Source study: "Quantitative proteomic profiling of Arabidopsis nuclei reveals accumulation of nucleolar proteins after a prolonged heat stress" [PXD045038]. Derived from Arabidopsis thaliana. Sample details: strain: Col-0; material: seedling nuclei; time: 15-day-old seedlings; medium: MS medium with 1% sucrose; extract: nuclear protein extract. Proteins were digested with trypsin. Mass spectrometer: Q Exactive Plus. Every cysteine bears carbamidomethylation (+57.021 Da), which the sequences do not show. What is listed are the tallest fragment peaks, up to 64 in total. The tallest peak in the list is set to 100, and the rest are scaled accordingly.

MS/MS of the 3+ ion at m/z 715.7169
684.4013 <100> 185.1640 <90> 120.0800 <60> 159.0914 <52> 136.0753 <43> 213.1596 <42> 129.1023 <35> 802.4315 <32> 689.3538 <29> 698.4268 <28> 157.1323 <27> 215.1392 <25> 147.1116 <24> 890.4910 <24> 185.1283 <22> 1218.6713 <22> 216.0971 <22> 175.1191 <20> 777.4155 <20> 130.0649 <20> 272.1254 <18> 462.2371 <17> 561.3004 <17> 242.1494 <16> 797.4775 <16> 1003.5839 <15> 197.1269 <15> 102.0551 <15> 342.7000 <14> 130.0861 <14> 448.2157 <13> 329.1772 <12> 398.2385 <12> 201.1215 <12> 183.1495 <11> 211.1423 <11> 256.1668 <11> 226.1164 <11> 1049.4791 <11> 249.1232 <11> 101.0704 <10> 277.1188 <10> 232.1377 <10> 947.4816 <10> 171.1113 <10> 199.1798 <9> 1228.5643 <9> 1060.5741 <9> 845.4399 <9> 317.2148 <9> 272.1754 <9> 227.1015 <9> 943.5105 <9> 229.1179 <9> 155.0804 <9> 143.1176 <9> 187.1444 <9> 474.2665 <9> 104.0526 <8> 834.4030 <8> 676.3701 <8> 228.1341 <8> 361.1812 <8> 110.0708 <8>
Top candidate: YGNKEQISEWLIPLLEGR
ID confidence: fairly high, 90%
Modifications: none
Calculated monoisotopic mass: 2144.1266 Da
Mass error: +1.1 ppm
Explained intensity: 27%
Neutral mass: 2144.129 Da
Residues the ladder does not order: Y1-E9, W10-L11, P13-L14
Ions assigned:
- imm Q, 101.0704
- imm E, 102.0551
- imm Y, 136.0753
- imm W, 159.0914
- y1, 175.1191
- y4-NH3^2+, 229.1179
- y2, 232.1377
- int QIS, 329.1772
- y6^2+, 342.7000
- y3, 361.1812
- y4, 474.2665
- y6, 684.4013
- y7, 797.4775
- b9, 1049.4791